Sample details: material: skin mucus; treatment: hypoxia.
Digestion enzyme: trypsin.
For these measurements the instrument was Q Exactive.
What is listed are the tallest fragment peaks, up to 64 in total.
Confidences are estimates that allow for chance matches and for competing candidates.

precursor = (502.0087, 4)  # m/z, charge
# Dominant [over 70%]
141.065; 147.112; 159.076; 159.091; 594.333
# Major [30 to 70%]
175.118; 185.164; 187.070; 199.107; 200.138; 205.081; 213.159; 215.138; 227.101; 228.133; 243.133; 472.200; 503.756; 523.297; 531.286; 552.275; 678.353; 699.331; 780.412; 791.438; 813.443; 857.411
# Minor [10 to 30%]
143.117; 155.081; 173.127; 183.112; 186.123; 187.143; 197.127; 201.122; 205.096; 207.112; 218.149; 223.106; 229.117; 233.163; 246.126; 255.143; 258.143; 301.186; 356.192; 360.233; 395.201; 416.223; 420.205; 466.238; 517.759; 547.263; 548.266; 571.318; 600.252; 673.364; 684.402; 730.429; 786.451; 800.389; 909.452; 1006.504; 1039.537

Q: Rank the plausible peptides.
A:
* GETARLEIEPEWAYGRK 99%

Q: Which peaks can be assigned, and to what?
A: {"147.112": "y1", "159.076": "a2", "159.091": "imm(W)", "187.070": "b2", "360.233": "y3", "503.756": "y8^2+", "523.297": "y4", "594.333": "y5", "780.412": "y6", "909.452": "y7", "1006.504": "y8"}

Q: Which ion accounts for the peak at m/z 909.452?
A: At m/z 909.452: y7, corresponding to the last 7 residues (EWAYGRK), charge 1+.

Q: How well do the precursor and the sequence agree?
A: Using the theoretical m/z of 502.0089, one obtains an error of -0.4 ppm.

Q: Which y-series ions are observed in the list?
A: y1, y3, y4, y5, y6, y7 and y8.